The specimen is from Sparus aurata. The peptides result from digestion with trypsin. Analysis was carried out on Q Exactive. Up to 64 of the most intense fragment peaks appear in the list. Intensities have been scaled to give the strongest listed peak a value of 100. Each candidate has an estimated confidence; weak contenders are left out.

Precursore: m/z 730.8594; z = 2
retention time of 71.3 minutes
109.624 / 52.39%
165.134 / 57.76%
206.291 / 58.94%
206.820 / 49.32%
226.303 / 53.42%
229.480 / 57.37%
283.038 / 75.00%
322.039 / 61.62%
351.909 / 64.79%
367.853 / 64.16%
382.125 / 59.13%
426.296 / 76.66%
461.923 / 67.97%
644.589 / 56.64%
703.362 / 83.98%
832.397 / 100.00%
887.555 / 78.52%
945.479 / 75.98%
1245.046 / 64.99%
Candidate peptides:
- EASDLLEADQIEK: 90%
Mods: none
Chemical formula: C61H101N15O26
Mass error: +0.0 ppm
Bond coverage: 3 of 12
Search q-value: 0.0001
Organism: Sparus aurata
Observed mass: 1459.704 Da
Order not fixed by the main ion series: E1-L5, A8-K13
Peaks accounted for: {"y6": 703.362, "y7": 832.397, "y8": 945.479}